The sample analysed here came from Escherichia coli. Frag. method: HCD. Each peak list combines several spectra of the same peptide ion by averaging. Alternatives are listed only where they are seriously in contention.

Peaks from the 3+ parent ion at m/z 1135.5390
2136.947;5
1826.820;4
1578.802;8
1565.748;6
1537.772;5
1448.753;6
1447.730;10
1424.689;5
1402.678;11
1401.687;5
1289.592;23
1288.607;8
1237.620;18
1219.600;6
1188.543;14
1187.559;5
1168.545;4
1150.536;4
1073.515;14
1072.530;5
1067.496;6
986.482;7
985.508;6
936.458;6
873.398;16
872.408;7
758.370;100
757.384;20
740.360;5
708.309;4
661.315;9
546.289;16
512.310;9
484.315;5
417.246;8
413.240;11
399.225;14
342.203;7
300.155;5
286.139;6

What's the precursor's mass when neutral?
Computed: 3403.595 Da. Method: (m/z − 1.00728) × 3.

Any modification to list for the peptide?
Yes, this peptide has carbamidomethylation on C17 and deamidation on N26.

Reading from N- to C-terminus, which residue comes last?
R (arginine).

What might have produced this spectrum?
{"ILDAVPAGHDFTPLMTC(+57.02)YLTDSLDPN(+0.98)ELER": "99%"}

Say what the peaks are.
- 286.139: int. DAV
- 300.155: int. LDA
- 342.203: b3
- 399.225: int. LDAV
- 413.240: b4
- 417.246: y3
- 484.315: a5
- 512.310: b5
- 546.289: y4
- 661.315: y5
- 740.360: y6-H2O
- 758.370: y6
- 873.398: y7
- 986.482: y8
- 1073.515: y9
- 1188.543: y10
- 1237.620: b12
- 1289.592: y11
- 1402.678: y12
- 1565.748: y13
- 1578.802: b15
- 1826.820: y15

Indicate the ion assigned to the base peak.
m/z 758.370 is y6: the last 6 residues (PNELER), charge 1+.

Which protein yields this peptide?
Dihydroorotase (pyrC, P05020), residues 63 to 92.